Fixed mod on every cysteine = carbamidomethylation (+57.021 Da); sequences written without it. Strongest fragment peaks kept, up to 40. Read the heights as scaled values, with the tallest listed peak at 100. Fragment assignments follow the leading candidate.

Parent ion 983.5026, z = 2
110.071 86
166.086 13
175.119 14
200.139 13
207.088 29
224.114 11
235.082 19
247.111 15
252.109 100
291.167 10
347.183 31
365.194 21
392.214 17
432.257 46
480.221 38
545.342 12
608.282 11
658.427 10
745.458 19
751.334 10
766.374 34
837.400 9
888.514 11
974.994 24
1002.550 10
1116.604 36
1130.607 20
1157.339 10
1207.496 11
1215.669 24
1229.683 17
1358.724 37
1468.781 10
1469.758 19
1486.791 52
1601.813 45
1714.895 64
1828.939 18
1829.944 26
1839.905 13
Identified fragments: 175.119 y1 +R; 432.257 y4 +GLS; 545.342 y5 +I; 658.427 y6 +L; 745.458 y7 +S; 888.514 y8 +E(me); 1002.550 y9 +N; 1116.604 y10 +N; 1215.669 y11 +V; 1358.724 y12 +E(me); 1486.791 y13 +Q; 1601.813 y14 +D; 1714.895 y15 +L; 1828.939 y16 +N; 252.109 b2 +HN; 365.194 b3 +L; 480.221 b4 +D; 608.282 b5 +Q; 751.334 b6 +E(me); 1468.781 y13-H2O; 1469.758 y13-NH3; 235.082 b2-NH3; 347.183 b3-H2O; 224.114 a2; 974.994 prec-NH3^2+; 110.071 immonium H; 1829.944 y16 isotope
Best candidate: HNLDQE(me)VNNE(me)SLIGLSR
Confidence: very likely, 90%
Other contenders: -
Mods: methylation on E6 and methylation on E10 | Elemental formula: C82H136N26O30 | Theoretical neutral mass: 1964.9916 Da | Error: -0.5 ppm | Matched intensity: 79% | Cleavages seen: 14 of 16 | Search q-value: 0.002 | Observed mass: 1964.991 Da

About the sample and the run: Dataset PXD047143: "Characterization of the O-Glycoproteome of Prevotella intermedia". Sample: Prevotella intermedia ATCC 25611 = DSM 20706. Sample conditions: strain: ATCC 25611. enzyme=trypsin. Recorded on Orbitrap Fusion Lumos.